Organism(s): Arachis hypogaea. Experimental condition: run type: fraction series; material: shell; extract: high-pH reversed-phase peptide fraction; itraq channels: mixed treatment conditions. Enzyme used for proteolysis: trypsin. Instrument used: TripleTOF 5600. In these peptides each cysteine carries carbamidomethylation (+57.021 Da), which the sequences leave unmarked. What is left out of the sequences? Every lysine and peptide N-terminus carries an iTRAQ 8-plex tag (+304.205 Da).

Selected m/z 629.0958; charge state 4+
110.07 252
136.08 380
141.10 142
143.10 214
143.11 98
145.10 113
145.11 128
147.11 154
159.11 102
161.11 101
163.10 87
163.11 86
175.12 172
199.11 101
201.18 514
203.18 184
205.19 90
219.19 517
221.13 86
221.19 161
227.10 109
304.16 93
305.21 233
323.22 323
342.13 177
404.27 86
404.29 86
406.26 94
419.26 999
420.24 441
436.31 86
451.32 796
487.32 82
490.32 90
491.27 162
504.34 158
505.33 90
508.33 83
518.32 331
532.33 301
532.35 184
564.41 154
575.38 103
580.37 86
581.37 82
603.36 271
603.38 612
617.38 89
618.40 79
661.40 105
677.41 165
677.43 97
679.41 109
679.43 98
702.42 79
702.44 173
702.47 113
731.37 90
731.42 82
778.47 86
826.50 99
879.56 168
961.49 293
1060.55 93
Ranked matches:
  NLAVPEDSSLLYETPEK	90%
Monoisotopic mass: 2512.3522 Da | Bonds covered: 7 of 16 | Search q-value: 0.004 | Order taken from the database: P5-E13, P15-E16
Peaks accounted for:
110.07 252 ?
136.08 380 Y immonium
141.10 142 ?
143.10 214 ?
143.11 98 ?
145.10 113 ?
145.11 128 ?
147.11 154 ?
159.11 102 ?
161.11 101 ?
163.10 87 ?
163.11 86 ?
175.12 172 ?
199.11 101 ?
201.18 514 ?
203.18 184 ?
205.19 90 ?
219.19 517 ?
221.13 86 ?
221.19 161 ?
227.10 109 ?
304.16 93 ?
305.21 233 cleaved tag
323.22 323 ?
342.13 177 int PED
404.27 86 ?
404.29 86 ?
406.26 94 ?
419.26 999 b1
420.24 441 ?
436.31 86 ?
451.32 796 y1
487.32 82 ?
490.32 90 ?
491.27 162 ?
504.34 158 a2
505.33 90 ?
508.33 83 ?
518.32 331 ?
532.33 301 b2
532.35 184 ?
564.41 154 ?
575.38 103 a3
580.37 86 ?
581.37 82 ?
603.36 271 ?
603.38 612 b3
617.38 89 ?
618.40 79 ?
661.40 105 ?
677.41 165 y3
677.43 97 ?
679.41 109 ?
679.43 98 ?
702.42 79 ?
702.44 173 b4
702.47 113 ?
731.37 90 ?
731.42 82 ?
778.47 86 y4
826.50 99 ?
879.56 168 ?
961.49 293 ?
1060.55 93 ?